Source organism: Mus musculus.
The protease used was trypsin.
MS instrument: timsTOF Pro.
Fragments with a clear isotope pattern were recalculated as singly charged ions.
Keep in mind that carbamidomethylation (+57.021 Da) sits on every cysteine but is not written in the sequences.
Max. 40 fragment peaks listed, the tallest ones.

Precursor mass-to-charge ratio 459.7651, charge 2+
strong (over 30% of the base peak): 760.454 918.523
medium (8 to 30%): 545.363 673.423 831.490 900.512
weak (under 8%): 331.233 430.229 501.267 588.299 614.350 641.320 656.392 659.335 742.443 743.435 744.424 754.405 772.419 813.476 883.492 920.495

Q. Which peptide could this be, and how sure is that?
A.
1) SASQK(+86.04)ALK | 90%

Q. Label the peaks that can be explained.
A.
331.233 → y_3+
430.229 → SQK(+86.04) internal
501.267 → ASQK(+86.04) internal
545.363 → y_4+
588.299 → b_5+
641.320 → b_6-H2O+
656.392 → y_5-NH3+
659.335 → b_6+
673.423 → y_5+
742.443 → y_6-H2O+
743.435 → y_6-NH3+
744.424 → a_7+
754.405 → b_7-H2O+
760.454 → y_6+
772.419 → b_7+
813.476 → y_7-H2O+
831.490 → y_7+
918.523 → prec+